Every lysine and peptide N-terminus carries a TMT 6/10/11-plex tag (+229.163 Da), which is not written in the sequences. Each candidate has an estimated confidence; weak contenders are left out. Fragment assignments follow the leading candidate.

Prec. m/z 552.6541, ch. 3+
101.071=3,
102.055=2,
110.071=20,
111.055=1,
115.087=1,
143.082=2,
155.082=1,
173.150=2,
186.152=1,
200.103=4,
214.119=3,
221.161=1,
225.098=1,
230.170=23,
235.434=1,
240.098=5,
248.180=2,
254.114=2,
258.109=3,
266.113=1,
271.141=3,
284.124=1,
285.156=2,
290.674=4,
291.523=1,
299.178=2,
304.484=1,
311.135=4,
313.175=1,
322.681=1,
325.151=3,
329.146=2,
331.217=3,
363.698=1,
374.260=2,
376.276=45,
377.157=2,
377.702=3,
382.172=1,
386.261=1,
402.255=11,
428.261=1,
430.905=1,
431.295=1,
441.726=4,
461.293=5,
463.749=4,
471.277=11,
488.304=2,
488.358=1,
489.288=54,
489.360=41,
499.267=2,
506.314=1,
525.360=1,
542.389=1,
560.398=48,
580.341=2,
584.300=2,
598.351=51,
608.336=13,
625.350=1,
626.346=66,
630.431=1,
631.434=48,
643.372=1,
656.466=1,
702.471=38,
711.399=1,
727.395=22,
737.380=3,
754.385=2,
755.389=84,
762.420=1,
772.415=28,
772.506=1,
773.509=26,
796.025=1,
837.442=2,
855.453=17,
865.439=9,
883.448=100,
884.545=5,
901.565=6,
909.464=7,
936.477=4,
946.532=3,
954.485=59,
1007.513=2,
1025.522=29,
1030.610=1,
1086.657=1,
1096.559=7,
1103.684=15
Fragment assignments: {"376.276": "y(1)+ +K", "489.360": "y(2)+ +L", "560.398": "y(3)+ +A", "631.434": "y(4)+ +A", "702.471": "y(5)+ +A", "773.509": "y(6)+ +A", "901.565": "y(7)+ +Q", "1030.610": "y(8)+ +E", "331.217": "b(1)+ +T", "402.255": "b(2)+ +A", "489.288": "b(3)+ +S", "626.346": "b(4)+ +H", "755.389": "b(5)+ +E", "883.448": "b(6)+ +Q", "954.485": "b(7)+ +A", "1025.522": "b(8)+ +A", "1096.559": "b(9)+ +A", "584.300": "b(10)++ +A", "542.389": "y(3)-H2O+", "884.545": "y(7)-NH3+", "471.277": "b(3)-H2O+", "608.336": "b(4)-H2O+", "737.380": "b(5)-H2O+", "865.439": "b(6)-H2O+", "936.477": "b(7)-H2O+", "1007.513": "b(8)-H2O+", "374.260": "a(2)+", "461.293": "a(3)+", "598.351": "a(4)+", "727.395": "a(5)+", "855.453": "a(6)+", "115.087": "AA-CO internal", "143.082": "AA internal", "200.103": "QA internal", "214.119": "AAA internal", "225.098": "SH internal", "240.098": "EQ-H2O internal", "258.109": "EQ internal", "271.141": "QAA internal", "285.156": "AAAA internal", "311.135": "EQA-H2O internal", "329.146": "EQA internal", "101.071": "imm Q", "102.055": "imm E", "110.071": "imm H", "230.170": "tag ion"}
Plausible peptides:
1. TASHEQAAAALK (prob. 0.99)
Error: -0.2 ppm | Backbone bonds with an ion: 11 of 11 | Protein match: Disks large homolog 1 (DLG1, A0A8C0TYJ0) | Position in protein: 522-533 | Measured neutral mass: 1654.940 Da | Residues the ladder does not order: none

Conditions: Species sampled: Canis lupus familiaris. Peptides were generated by digestion with trypsin. Mass spectrometer: Orbitrap Fusion Lumos.